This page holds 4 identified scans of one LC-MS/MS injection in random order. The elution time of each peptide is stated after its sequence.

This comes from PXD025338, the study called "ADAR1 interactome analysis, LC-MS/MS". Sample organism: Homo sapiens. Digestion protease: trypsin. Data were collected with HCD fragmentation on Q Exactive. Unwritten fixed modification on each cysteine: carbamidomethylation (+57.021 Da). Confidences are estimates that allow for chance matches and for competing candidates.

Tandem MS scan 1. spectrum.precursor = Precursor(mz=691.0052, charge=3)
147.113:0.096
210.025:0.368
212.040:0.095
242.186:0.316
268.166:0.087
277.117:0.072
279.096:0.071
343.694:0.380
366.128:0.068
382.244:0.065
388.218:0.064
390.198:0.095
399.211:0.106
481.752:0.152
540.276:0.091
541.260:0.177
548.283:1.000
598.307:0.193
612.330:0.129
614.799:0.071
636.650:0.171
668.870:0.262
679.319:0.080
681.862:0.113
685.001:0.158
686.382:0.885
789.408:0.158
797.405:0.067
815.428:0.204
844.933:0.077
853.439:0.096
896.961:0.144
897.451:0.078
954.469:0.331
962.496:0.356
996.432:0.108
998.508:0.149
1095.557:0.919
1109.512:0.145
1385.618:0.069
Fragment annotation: 147.113 y1; 390.198 y4; 686.382 y7; 343.694 y7 2+; 815.428 y8; 962.496 y9; 481.752 y9 2+; 789.408 y15 2+; 853.439 y16 2+; 896.961 y17 2+; 598.307 y17 3+; 954.469 y18 2+; 636.650 y18 3+; 279.096 b2; 366.128 b3; 996.432 b9; 1109.512 b10; 1385.618 b12; 797.405 y8-H2O; 399.211 y8-H2O 2+; 844.933 y16-NH3 2+; 685.001 precursor-H2O 3+; 277.117 int(FE); 540.276 int(PAKGGE)
Peptide call: YN(deam)SQTAKDSIFEPAKGGEK (99%)
tR = 36.7 min

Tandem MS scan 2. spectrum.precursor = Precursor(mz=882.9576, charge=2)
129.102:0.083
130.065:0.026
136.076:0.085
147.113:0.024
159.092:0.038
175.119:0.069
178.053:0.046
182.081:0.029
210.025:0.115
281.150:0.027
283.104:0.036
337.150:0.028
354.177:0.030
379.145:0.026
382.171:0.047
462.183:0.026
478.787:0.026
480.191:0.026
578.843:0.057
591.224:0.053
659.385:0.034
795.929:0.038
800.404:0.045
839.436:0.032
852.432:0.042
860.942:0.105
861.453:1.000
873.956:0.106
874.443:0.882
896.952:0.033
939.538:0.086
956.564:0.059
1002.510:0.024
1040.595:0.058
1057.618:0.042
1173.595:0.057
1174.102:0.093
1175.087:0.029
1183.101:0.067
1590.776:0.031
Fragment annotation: 175.119 y1; 659.385 y6; 956.564 y9; 478.787 y9 2+; 1057.618 y10; 578.843 y11 2+; 795.929 y15 2+; 379.145 b3; 480.191 b4; 1590.776 b15; 939.538 y9-NH3; 1040.595 y10-NH3; 462.183 b4-H2O; 591.224 b5-H2O; 873.956 precursor-H2O 2+; 874.443 precursor-NH3 2+
Peptide call: (carb)-MGFTEVTPVTGASLRR (85%)
tR = 57.5 min

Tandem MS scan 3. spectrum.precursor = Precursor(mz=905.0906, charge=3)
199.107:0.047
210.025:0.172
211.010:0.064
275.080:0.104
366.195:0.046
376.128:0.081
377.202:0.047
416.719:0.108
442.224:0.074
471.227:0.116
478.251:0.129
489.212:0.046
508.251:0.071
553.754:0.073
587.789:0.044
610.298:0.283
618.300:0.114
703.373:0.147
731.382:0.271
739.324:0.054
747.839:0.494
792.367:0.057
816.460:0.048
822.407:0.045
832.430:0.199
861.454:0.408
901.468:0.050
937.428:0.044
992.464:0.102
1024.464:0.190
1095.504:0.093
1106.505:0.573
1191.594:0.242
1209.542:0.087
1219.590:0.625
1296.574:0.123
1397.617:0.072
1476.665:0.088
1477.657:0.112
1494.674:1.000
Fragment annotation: 377.202 y3; 478.251 y4; 822.407 y7; 937.428 y8; 1024.464 y9; 1095.504 y10; 1209.542 y11; 1296.574 y12; 1397.617 y13; 1494.674 y14; 747.839 y14 2+; 471.227 b4; 618.300 b5; 731.382 b6; 366.195 b6 2+; 832.430 b7; 416.719 b7 2+; 992.464 b8; 1106.505 b9; 553.754 b9 2+; 1219.590 b10; 610.298 b10 2+; 1476.665 y14-H2O; 1477.657 y14-NH3; 739.324 y14-NH3 2+; 1191.594 a10; 199.107 int(PT); 275.080 int(CN); 376.128 int(TCN); 489.212 int(LTCN)
Peptide call: RNAEFLTCNIPTSNASN(deam)NMVTTEK (85%); or RNAEFLTCNIPTSNASNN(deam)MVTTEK (10%)
tR = 49.2 min

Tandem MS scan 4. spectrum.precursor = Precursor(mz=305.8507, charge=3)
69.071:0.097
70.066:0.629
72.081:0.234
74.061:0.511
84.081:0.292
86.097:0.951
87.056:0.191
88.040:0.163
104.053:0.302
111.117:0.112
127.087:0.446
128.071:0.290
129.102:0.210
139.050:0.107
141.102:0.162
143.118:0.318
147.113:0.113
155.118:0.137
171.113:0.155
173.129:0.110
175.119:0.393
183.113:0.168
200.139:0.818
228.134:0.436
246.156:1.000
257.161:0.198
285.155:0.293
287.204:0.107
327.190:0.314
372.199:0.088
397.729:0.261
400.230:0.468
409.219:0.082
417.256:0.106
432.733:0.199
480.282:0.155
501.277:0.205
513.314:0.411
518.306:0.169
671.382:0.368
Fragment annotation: 175.119 y1; 246.156 y2; 417.256 y3; 518.306 y4; 228.134 b2; 285.155 b3; 400.230 y3-NH3; 501.277 y4-NH3; 671.382 y6-NH3; 87.056 a1; 200.139 a2; 257.161 a3; 143.118 int(IG-CO); 171.113 int(IG); 74.061 Imm-T; 86.097 Imm-L/I
Peptide call: NIGLTK(carb)AR (90%)
tR = 32.6 min